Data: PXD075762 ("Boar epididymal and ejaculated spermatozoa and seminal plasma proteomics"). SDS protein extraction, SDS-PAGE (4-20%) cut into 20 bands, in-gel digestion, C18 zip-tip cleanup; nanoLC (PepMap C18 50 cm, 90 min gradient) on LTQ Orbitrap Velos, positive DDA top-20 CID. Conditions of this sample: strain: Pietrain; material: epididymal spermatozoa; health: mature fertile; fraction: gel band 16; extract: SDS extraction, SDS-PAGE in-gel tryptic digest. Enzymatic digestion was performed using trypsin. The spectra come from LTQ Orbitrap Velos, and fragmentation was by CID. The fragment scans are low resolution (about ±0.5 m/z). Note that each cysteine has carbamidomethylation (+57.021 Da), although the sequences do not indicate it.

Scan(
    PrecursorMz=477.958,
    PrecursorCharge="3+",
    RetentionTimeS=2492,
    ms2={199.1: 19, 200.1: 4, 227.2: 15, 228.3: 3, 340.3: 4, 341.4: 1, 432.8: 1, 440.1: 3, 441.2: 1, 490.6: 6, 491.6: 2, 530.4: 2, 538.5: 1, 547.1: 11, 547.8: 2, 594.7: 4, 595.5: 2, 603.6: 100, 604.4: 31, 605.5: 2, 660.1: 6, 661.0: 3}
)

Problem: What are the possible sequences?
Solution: {"IILLTGYQTGKPK": "99%"}

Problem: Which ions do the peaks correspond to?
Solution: 199.1 [a2], 227.2 [b2 or y2-NH3], 340.3 [b3], 440.1 [y8^2], 490.6 [y9^2], 530.4 [y5], 547.1 [y10^2], 603.6 [y11^2], 660.1 [y12^2]

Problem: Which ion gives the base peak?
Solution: m/z: 603.6 | Ion: y11^2 | Description: the last 11 residues (LLTGYQTGKPK), charge 2+

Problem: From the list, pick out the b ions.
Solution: b3.

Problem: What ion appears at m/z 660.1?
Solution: Assignment for m/z 660.1: y12^2, i.e. the last 12 residues (ILLTGYQTGKPK), charge 2+.